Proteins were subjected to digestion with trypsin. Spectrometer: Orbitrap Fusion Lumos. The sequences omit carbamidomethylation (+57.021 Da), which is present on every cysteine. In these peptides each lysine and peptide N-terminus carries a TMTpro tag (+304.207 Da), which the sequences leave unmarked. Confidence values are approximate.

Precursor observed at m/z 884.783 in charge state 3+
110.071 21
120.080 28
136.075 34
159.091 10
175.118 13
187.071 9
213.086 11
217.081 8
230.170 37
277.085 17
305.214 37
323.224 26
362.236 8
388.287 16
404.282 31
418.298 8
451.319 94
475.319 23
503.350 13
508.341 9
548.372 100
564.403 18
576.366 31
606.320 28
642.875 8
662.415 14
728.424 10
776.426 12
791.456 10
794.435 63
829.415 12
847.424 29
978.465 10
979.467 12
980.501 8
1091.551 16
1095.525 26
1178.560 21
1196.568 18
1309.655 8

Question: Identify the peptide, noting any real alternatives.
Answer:
- GITW(diox)GEDTLM(ox)EYLENPK: 0.90

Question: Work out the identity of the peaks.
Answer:
y1	451.32
y2	548.37
y3	662.42
y4	791.46
b1	362.24
b2	475.32
b3	576.37
b4	794.44
b6	980.50
b7	1095.53
b8	1196.57
b9	1309.66
b4-H2O	776.43
b8-H2O	1178.56
int. GE	187.07
int. DT	217.08
int. M(ox)E	277.09
Imm-Y	136.08
Imm-W	159.09
whole tag	305.21

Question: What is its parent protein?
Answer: Cytochrome c, somatic (Cycs, P62897), residues 57 to 73.

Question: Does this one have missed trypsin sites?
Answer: None were missed.